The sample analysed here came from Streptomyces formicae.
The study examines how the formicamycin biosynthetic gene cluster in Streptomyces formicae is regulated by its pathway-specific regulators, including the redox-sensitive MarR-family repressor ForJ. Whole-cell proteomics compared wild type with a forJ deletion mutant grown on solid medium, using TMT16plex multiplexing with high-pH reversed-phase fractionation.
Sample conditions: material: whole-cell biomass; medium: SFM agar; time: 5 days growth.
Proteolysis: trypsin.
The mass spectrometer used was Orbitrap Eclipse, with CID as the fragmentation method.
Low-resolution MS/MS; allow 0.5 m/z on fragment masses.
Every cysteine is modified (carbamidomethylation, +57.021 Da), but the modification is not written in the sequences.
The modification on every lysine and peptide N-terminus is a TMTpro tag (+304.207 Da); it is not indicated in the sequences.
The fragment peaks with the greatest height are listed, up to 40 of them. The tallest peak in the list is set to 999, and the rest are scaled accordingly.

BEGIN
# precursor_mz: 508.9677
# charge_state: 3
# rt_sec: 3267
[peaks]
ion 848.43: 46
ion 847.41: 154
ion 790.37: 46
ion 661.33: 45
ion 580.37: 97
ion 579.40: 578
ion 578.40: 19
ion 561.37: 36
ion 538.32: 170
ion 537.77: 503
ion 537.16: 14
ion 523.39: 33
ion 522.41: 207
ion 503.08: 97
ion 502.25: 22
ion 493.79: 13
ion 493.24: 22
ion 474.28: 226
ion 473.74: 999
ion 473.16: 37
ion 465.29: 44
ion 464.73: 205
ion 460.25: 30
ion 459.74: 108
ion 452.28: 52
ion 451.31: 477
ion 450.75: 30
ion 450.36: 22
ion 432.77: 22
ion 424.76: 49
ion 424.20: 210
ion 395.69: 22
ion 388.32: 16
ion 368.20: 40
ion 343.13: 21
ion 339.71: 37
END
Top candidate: DLQEGVGAK
Estimated confidence: 99%
Modified residues: only the fixed ones; Chemical formula: C54[13C]14H115N13[15N]4O21; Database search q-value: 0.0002; Protein match: Fructose-bisphosphate aldolase (KY5_4254, A0A291QCC4); Location: 229-237; Protein's organism: Streptomyces formicae; Measured neutral mass: 1523.881 Da; Residues whose order the peaks leave open: D1-Q3
Explained peaks: y1 (451.31); y2 (522.41); y3 (579.40); y4 2+ (339.71); y5 2+ (368.20); y6 2+ (432.77); b3 (661.33); b4 (790.37); b4 2+ (395.69); b5 (847.41); b6 2+ (473.74); b7 2+ (502.25); b8 2+ (537.77); y3-H2O (561.37); b6-H2O 2+ (464.73); b7-H2O 2+ (493.24); precursor-H2O 3+ (503.08); y1 13C (452.28); y2 13C (523.39); y3 13C (580.37); b5 13C (848.43)